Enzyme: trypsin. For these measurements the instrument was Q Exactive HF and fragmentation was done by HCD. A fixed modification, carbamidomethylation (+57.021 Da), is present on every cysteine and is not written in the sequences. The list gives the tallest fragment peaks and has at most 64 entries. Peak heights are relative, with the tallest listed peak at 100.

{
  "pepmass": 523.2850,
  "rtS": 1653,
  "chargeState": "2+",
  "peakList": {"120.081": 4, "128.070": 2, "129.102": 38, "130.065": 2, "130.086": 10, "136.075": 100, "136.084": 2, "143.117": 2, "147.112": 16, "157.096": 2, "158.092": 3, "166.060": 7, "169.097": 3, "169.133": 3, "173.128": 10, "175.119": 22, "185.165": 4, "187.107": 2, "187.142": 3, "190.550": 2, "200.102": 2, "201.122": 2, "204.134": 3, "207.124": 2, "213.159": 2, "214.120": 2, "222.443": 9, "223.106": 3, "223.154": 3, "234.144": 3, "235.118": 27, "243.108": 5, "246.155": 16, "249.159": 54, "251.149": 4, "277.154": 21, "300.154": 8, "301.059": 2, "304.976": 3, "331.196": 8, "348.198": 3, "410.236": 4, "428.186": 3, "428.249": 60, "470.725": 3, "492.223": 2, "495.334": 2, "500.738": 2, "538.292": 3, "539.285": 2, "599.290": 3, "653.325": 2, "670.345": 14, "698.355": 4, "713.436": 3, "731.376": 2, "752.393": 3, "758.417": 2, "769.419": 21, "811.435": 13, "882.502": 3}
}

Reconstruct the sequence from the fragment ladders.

Charge 2+ and m/z 523.2850 put the neutral mass of the precursor at 1044.555 Da.

y series (read from the C-terminus; start 19.018, water plus a proton):
y1 147.112: +128.094 = K
y2 234.144: +87.032 = S
y3 331.196: +97.052 = P
y4 428.249: +97.053 = P
y6 670.345: +242.096 = possibly N + Q
y7 769.419: +99.074 = V
y8 882.502: +113.083 = L/I
Subtracting the last y ion from MH+: 163.06 = Y

The steps fix YLV<242.096>PPSK, where a mass stands for residues that they leave open. Any L could be I.

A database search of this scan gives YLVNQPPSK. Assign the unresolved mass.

242.096 = NQ (calculated 242.102)
Its calculated mass is 1044.560 Da, and the precursor gives 1044.555.

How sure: 0.99
Annotation: 129.10 y1-H2O; 130.09 y1-NH3; 136.08 imm. Y; 147.11 y1; 185.17 internal-LV-CO; 213.16 internal-LV; 214.12 internal-VN; 234.14 y2; 243.11 internal-NQ; 249.16 a2; 277.15 b2; 331.20 y3; 410.24 y4-H2O; 428.25 y4; 538.29 y5-H2O; 539.29 y5-NH3; 653.33 y6-NH3; 670.35 y6; 698.36 b6-NH3; 752.39 y7-NH3; 769.42 y7; 882.50 y8